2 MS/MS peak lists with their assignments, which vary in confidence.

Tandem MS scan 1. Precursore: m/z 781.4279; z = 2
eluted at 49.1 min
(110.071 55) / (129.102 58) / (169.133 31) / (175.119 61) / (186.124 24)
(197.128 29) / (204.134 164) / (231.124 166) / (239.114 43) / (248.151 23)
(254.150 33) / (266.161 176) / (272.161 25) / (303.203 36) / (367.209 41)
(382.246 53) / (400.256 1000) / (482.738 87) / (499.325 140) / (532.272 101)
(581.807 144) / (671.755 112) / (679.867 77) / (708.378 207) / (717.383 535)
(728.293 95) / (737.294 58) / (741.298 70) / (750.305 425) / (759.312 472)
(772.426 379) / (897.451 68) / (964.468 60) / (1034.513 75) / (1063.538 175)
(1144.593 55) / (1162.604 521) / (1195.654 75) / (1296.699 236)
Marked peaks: 204.134 y2; 303.203 y3; 400.256 y4; 499.325 y5; 1195.654 y11; 1296.699 y12; 717.383 y13(2+); 266.161 b2; 367.209 b3; 964.468 b8; 482.738 b8(2+); 1063.538 b9; 532.272 b9(2+); 1162.604 b10; 581.807 b10(2+); 679.867 b12(2+); 708.378 b13(2+); 129.102 y1-18; 186.124 y2-18; 382.246 y4-18; 248.151 b2-18; 1144.593 b10-18; 772.426 precursor-18(2+); 169.133 internal-VP-28; 197.128 internal-VP; 239.114 internal-HT; 254.150 internal-PVG; 110.071 Imm-H
What it could be:
1) KHTMESLHVVPVGK, probability 0.75
2) something else, probability 0.25

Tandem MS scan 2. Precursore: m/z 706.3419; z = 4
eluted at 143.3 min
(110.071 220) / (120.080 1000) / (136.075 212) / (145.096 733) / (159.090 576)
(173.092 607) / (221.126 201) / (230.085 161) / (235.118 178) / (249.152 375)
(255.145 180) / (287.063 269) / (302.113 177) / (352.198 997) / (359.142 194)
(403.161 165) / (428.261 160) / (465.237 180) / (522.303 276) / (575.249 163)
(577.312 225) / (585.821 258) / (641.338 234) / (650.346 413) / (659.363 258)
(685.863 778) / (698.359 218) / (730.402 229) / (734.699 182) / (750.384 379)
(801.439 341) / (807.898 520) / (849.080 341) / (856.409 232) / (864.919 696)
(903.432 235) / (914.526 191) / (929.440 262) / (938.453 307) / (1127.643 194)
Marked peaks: 255.145 y2; 352.198 y3; 522.303 y5; 659.363 y6; 730.402 y7; 801.439 y8; 914.526 y9; 585.821 y11(2+); 650.346 y12(2+); 685.863 y13(2+); 750.384 y14(2+); 807.898 y15(2+); 864.919 y16(2+); 938.453 y17(2+); 173.092 b2; 575.249 b5; 577.312 y11-17(2+); 856.409 y16-17(2+); 929.440 b9-18; 145.096 a2; 235.118 internal-PH; 302.113 internal-WD; 403.161 internal-WDT; 110.071 Imm-H; 120.080 Imm-F; 159.090 Imm-W
What it could be:
1) TAWDTLGTTFNDEAQ[Deamidated]QQLAAHGLPHV, probability 0.75
2) TAWDTLGTTFNDEAQQ[Deamidated]QLAAHGLPHV, probability 0.10
3) TAWDTLGTTFNDEAQQQ[Deamidated]LAAHGLPHV, probability 0.10
Localization is not certain.

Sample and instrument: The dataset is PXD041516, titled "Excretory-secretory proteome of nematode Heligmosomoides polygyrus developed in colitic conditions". The sample is from Heligmosomoides polygyrus bakeri. The study compares the excretory-secretory proteins of Heligmosomoides polygyrus bakeri fourth-stage larvae, males and females, that developed in mice with dextran sulphate sodium-induced colitis or in untreated control mice. Larvae were collected six days after infection, cultured by sex, and their secreted proteins identified by LC-MS/MS. Proteins were digested with trypsin. Note that the instrument was LTQ Orbitrap Elite.